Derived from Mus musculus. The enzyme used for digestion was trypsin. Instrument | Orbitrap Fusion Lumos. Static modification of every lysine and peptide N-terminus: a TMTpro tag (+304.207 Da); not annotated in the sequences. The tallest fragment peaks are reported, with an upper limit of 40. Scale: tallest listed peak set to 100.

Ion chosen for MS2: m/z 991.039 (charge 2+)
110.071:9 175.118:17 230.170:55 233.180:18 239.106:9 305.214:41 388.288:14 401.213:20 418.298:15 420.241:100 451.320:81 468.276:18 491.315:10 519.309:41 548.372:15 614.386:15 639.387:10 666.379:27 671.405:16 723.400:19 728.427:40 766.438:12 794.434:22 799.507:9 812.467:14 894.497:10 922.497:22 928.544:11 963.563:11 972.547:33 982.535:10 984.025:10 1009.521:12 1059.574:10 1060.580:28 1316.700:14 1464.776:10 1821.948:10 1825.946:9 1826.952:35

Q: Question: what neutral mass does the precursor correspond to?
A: 1980.063 Da, calculated as (m/z − 1.00728) × 2.

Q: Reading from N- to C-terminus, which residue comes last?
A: Lysine, K.

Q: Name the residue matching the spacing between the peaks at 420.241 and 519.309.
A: Gap: 99.068 | Match: valine (V) | Residue mass: 99.068

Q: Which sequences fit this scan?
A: DVFGAQSPFGGYK (confidence 99%)

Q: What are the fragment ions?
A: 451.32 (y1); 614.39 (y2); 671.41 (y3); 728.43 (y4); 972.55 (y6); 1059.57 (y7); 420.24 (b1); 519.31 (b2); 666.38 (b3); 723.40 (b4); 794.43 (b5); 922.50 (b6); 1009.52 (b7); 491.32 (a2); 766.44 (a5); 894.50 (a6); 305.21 (intact tag)

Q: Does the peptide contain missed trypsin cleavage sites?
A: Missed cleavages: none.

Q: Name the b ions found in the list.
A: b1, b2, b3, b4, b5, b6 and b7.

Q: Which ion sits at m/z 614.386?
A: Ion: y2. m/z: 614.386. Corresponds to the last 2 residues (YK), charge 1+.